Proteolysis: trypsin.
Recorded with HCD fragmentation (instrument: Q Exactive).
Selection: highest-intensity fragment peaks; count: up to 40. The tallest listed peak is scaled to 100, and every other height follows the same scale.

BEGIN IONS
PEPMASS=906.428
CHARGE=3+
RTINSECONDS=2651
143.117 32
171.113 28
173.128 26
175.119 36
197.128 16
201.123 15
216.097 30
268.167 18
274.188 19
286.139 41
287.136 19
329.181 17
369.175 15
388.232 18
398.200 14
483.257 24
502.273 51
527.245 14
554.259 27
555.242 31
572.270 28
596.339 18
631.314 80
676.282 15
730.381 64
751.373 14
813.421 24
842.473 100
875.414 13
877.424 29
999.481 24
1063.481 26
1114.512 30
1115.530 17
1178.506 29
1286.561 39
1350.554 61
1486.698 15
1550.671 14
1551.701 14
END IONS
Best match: GLDANTPVASQISIGDN(deam)GEM(ox)VENNVR
Assignment confidence: 99%
Mods: deamidation on N17 and oxidation on M20; Matched intensity: 81%; Bond coverage: 14 of 25; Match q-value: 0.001; Precursor neutral mass: 2716.262 Da
Assignments: 631.314 y5, 730.381 y6, 1350.554 y12, 502.273 y4, 286.139 b3, 1286.561 y12-CH4SO, 175.119 y1, 143.117 a2, 555.242 b6-NH3, 1114.512 y10-CH4SO, 216.097 int. NT, 1178.506 y10, 877.424 y7, 171.113 b2, 572.270 b6, 554.259 b6-H2O, 173.128 int. IS-CO, 1063.481 y9, 483.257 int. PVASQ, 813.421 y7-CH4SO, 999.481 y9-CH4SO, 287.136 int. ANT, 274.188 y2, 596.339 int. PVASQI, 268.167 int. PVA, 388.232 y3, 329.181 int. SQI, 1115.530 y21-NH3^2, 197.128 int. PV, 201.123 int. IS, 1550.671 y14